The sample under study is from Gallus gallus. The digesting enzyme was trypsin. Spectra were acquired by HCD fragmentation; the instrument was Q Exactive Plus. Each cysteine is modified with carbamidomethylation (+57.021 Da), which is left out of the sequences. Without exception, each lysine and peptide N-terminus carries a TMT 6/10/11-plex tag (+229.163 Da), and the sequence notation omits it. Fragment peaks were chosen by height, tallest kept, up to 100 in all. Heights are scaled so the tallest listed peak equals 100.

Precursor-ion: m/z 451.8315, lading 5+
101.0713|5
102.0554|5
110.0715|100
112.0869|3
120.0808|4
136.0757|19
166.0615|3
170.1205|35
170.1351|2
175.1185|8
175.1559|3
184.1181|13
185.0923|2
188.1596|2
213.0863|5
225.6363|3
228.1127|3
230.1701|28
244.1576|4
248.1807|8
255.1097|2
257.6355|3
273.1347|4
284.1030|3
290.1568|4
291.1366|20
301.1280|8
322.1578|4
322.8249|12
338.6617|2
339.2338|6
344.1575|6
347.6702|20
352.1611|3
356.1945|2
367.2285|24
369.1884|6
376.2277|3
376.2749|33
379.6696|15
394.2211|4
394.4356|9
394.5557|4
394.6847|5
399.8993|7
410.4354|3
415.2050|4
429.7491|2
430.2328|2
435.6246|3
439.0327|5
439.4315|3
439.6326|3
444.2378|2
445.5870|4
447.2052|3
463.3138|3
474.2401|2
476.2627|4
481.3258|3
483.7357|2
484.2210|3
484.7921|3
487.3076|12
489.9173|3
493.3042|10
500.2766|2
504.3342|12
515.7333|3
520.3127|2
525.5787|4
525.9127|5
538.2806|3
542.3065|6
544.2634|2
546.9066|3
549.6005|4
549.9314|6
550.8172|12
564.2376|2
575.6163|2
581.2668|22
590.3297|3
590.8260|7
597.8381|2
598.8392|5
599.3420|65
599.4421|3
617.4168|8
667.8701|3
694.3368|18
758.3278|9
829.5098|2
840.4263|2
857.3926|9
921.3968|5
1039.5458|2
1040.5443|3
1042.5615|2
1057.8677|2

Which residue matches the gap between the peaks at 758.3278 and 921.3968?
For a gap of 163.0690, the match is tyrosine (Y), with residue mass 163.0633.

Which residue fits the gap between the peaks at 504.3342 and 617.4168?
The step is 113.0826; leucine or isoleucine (L/I) has residue mass 113.0841 and matches it.

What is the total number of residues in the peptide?
Its length is 14 residues.

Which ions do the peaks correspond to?
imm(H)	110.0715
y(8) 2+	599.3420
y(1)	376.2749
intact tag	230.1701
b(1)	367.2285
internal PDRPD	581.2668
imm(Y)	136.0757
b(4)-CH4SO	694.3368
b(4) 2+	379.6696
b(1) 2+	184.1181
y(2)	504.3342
y(2)-NH3	487.3076
y(7) 2+	550.8172
y(6) 2+	493.3042
b(5)-CH4SO	857.3926
b(4)	758.3278
y(3)	617.4168
internal YH	301.1280
y(8) 3+	399.8993
y(8)-NH3 2+	590.8260
y(7)-NH3 2+	542.3065
internal PDR	369.1884
a(1)	339.2338
b(5)	921.3968
precursor-CH4SO 5+	439.0327
imm(Q)	101.0713
internal PD	213.0863
imm(E)	102.0554
internal YH-CO	273.1347
y(9) 3+	445.5870
y(2)-NH3 2+	244.1576
b(3) 2+	322.1578
y(8)-H2O 2+	590.3297
b(2) 2+	257.6355
b(11) 3+	546.9066
imm(R-NH3)	112.0869
y(6)-NH3 2+	484.7921
y(11) 3+	538.2806
y(9) 2+	667.8701
internal PD-CO	185.0923

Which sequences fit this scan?
HM(ox)EDYHPDRPDIQK [99%]